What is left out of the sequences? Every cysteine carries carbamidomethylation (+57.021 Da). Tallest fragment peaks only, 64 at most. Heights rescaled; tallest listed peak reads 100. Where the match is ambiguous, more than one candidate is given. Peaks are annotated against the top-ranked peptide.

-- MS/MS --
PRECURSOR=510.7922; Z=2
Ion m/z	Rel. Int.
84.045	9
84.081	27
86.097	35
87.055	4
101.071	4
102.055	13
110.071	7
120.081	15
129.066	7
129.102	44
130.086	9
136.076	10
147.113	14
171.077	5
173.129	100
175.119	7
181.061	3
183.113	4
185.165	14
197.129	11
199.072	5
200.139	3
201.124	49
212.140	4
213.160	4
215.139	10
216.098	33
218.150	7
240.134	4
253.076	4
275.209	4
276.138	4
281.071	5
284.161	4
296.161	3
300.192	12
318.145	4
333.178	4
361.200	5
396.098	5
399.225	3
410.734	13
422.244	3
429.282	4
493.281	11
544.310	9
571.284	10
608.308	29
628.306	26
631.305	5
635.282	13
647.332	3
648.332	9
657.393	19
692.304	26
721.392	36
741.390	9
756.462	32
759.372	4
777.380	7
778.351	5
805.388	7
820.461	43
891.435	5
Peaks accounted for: 147.11 y1 +K, 275.21 y2 +K, 422.24 y3 +M[+15.9949], 493.28 y4 +A, 608.31 y5 +D, 721.39 y6 +I, 361.20 y6++, 820.46 y7 +V, 410.73 y7++, 201.12 b2 +SI, 300.19 b3 +V, 129.10 y1-H2O, 130.09 y1-NH3, 429.28 y4-CH4SO, 544.31 y5-CH4SO, 657.39 y6-CH4SO, 756.46 y7-CH4SO, 183.11 b2-H2O, 173.13 a2, 185.17 internal IV-CO, 213.16 internal IV, 276.14 internal M[+15.9949]K, 399.23 internal VIDA, 84.08 immonium K-NH3, 86.10 immonium L/I
Matches:
1) SIVIDAM[+15.9949]KK: 99%
Molecular formula: C44H81N11O14S
Monoisotopic mass: 1019.5685 Da
Backbone bonds with an ion: 7 of 8
Observed mass: 1019.570 Da
Stretches of unproven order: S1-I2

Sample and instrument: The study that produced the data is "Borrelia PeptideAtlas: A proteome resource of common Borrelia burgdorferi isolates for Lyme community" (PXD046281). The origin of the sample is Borreliella burgdorferi.